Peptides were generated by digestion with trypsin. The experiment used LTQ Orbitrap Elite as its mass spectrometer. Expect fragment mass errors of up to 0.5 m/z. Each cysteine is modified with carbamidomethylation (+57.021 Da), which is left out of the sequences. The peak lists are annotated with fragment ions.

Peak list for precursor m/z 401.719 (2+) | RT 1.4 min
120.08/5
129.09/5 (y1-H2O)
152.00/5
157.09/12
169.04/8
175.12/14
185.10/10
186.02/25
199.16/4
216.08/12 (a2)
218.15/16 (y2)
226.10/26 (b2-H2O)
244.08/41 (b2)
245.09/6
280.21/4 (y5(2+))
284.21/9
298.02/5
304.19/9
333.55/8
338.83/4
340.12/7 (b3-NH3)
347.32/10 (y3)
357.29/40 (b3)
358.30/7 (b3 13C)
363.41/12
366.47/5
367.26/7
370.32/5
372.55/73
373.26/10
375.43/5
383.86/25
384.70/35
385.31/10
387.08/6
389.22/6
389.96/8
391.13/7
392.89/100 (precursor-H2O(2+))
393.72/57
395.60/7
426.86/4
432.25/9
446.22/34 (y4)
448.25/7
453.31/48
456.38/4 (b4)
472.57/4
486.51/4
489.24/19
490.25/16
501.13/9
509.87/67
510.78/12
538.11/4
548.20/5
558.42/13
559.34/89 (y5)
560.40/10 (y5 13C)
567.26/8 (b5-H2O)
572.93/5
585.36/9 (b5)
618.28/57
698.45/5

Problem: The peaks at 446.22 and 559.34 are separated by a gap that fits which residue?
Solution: The spacing of 113.12 matches leucine or isoleucine (L/I), whose residue mass is 113.08.

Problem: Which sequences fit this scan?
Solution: NEIVEAK [95%]

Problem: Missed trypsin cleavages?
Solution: No, none.

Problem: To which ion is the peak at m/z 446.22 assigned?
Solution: m/z 446.22, ion y4, the last 4 residues (VEAK), charge 1+.

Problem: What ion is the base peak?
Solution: What appears at m/z 392.89 is precursor-H2O(2+), namely the whole peptide after loss of water.

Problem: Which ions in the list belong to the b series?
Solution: b2, b3, b4 and b5.